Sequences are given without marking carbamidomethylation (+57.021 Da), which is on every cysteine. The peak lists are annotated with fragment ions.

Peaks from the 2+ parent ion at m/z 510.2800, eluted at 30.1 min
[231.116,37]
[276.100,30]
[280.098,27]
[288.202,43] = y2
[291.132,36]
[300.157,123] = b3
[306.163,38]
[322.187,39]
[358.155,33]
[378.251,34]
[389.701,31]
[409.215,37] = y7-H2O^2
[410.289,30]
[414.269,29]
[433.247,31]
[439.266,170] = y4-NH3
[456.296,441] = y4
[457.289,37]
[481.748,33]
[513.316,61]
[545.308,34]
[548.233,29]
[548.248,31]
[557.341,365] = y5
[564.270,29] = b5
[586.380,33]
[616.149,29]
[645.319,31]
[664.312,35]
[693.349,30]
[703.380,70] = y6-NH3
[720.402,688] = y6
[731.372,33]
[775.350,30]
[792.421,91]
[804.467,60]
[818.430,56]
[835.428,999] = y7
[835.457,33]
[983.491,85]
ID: ALDYTPAIR (very high)
Modified residues: none; Formula: C46H74N12O14; Error: +0.7 ppm; Share of listed intensity explained: 72%; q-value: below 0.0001; From protein: ATP-dependent DNA helicase (CCNA_00694, A0A0H3C6D8); Organism: Caulobacter vibrioides; Precursor neutral mass: 1018.545 Da

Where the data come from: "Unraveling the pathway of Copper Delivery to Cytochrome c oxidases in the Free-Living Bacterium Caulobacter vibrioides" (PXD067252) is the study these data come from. Source organism: Caulobacter vibrioides NA1000. The sample: strain: NA1000; material: whole cells. Digestion: trypsin. For these measurements the instrument was timsTOF Pro.